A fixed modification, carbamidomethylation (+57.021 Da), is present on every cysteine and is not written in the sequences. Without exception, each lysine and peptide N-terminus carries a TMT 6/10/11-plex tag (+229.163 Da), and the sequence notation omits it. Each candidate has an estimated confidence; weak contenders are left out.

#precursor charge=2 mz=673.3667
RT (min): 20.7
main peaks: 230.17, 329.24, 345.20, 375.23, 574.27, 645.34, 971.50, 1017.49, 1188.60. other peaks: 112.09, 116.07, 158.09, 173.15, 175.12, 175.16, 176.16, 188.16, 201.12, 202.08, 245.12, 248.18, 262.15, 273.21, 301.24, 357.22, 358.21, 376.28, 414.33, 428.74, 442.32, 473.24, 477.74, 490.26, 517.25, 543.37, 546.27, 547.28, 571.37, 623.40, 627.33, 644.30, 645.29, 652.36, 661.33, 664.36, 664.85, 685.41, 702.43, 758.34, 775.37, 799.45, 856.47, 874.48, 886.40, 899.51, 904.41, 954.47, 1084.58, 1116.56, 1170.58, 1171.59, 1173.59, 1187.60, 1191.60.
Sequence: VLENNGDLSR (0.99)
Molecular formula: C53[13C]4H97N16[15N]O20
Intensity explained: 48%
Backbone bonds with an ion: 9 of 9
Protein: Deoxyuridine 5'-triphosphate nucleotidohydrolase (EU348_01890, A0A411DHZ6)
Protein positions: 110-119
Neutral mass: 1344.719 Da
Peak annotations:
immonium R-NH3 112.09
y1-NH3 158.09
y1 175.12
internal-LS 201.12
tag ion 230.17
y2-NH3 245.12
y2 262.15
a1 301.24
b1 329.24
y3-H2O 357.22
y3-NH3 358.21
y3 375.23
a2 414.33
b2 442.32
y4-NH3 473.24
y4 490.26
a3 543.37
y5 547.28
b3 571.37
y6-NH3 644.30
y6 661.33
precursor-H2O²⁺ 664.36
precursor-NH3²⁺ 664.85
b4 685.41
y7-NH3 758.34
y7 775.37
b5 799.45
b6 856.47
y8-H2O 886.40
y8 904.41
b7-NH3 954.47
b7 971.50
y9 1017.49
b8 1084.58

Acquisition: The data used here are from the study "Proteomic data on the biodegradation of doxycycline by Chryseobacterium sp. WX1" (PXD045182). Material from Chryseobacterium sp. P567 was analysed. Sample details: strain: WX1; material: cells; time: 24 h; medium: doxycycline degradation medium. Digestion enzyme: trypsin. The peptide ions were fragmented by HCD; the mass spectrometer was Orbitrap Exploris 480.